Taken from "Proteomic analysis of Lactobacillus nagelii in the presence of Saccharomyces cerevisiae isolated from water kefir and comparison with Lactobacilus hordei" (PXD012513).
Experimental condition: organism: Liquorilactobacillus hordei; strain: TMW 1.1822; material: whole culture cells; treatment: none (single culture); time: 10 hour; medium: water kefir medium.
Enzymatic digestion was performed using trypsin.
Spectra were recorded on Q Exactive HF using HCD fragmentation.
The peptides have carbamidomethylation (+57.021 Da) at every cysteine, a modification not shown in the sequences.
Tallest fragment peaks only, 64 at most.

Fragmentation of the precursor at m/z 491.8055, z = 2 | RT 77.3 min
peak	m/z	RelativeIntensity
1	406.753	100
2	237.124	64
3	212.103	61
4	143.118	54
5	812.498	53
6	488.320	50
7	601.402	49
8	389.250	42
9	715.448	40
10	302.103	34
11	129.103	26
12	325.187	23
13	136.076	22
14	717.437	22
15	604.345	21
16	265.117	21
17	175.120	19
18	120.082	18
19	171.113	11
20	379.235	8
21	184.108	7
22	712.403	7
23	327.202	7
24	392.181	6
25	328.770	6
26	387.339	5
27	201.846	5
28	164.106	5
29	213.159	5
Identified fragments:
175.120,y1 +R
389.250,y3 +LT
488.320,y4 +V
601.402,y5 +I
715.448,y6 +N
812.498,y7 +P
406.753,y7(2+)
171.113,b2 +GI
143.118,a2
184.108,PN-CO internal
212.103,PN internal
213.159,IV internal
325.187,IPN internal
327.202,NIV internal
Matches:
1) GIPNIVLTR 99%
Monoisotopic mass: 981.5971 Da | Precursor mass error: -0.7 ppm | Share of listed intensity explained: 66% | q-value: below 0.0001 | Source protein: PTS N-acetylgalactosamine transporter subunit IIB (BSQ49_04065, A0A3Q8CCS3) | Precursor neutral mass: 981.596 Da | Order not fixed by the main ion series: G1-I2, L7-T8